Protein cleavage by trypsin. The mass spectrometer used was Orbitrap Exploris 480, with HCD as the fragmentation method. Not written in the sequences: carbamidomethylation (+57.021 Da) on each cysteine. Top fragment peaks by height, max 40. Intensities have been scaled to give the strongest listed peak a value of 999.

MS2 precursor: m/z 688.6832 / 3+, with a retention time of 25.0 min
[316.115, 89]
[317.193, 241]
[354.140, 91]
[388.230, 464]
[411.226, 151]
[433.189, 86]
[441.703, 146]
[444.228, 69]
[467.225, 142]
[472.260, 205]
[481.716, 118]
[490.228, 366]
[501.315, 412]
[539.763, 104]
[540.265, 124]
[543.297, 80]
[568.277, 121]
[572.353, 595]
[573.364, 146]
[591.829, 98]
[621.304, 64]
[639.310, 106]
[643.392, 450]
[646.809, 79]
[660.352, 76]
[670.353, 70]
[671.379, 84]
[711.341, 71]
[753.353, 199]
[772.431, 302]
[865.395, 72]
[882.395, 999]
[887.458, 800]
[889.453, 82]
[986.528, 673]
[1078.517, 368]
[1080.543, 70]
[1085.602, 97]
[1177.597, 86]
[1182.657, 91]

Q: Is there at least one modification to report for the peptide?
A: None to report.

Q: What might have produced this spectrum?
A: DTHLTANEPVVDEAALAAAR [very strong]

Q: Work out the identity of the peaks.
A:
316.12	internal DEA
317.19	y3
354.14	b3
388.23	y4
411.23	internal PVVD
433.19	b8-NH3(2+)
441.70	b8(2+)
444.23	y9(2+)
467.23	b4
481.72	b9-NH3(2+)
490.23	b9(2+)
501.32	y5
539.76	b10(2+)
540.27	internal PVVDE
543.30	y11(2+)
568.28	b5
572.35	y6
591.83	y12(2+)
621.30	b6-H2O
639.31	b6
643.39	y7
646.81	b12(2+)
753.35	b7
772.43	y8
882.40	b8
887.46	y9
986.53	y10
1078.52	b10
1085.60	y11
1177.60	b11
1182.66	y12

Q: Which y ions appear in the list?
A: y3, y4, y5, y6, y7, y8, y9, y10, y11 and y12.